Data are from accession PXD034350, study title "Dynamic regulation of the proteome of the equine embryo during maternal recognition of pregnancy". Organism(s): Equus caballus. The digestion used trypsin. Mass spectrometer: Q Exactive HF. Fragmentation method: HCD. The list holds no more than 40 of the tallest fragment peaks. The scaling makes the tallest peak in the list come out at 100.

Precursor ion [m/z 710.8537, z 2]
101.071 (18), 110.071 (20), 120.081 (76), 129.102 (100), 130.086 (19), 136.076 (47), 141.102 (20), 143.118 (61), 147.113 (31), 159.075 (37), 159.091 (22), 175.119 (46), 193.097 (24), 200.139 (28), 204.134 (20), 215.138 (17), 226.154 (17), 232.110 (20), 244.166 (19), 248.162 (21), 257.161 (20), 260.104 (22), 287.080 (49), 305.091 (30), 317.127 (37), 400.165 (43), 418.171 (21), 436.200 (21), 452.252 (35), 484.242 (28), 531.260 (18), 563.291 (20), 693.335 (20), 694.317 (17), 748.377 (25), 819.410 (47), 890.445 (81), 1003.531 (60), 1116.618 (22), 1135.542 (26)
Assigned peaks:
- Imm-Y, 136.076
- y1, 175.119
- b2-18, 287.080
- b2, 305.091
- b3-18, 400.165
- b3, 418.171
- b4, 531.260
- y5, 563.291
- y7, 748.377
- y8, 819.410
- y9, 890.445
- y10, 1003.531
- y11, 1116.618
Match: (cam)-C(cam)SILAAANPAYGR
Probability: 0.70
Observed mass: 1419.693 Da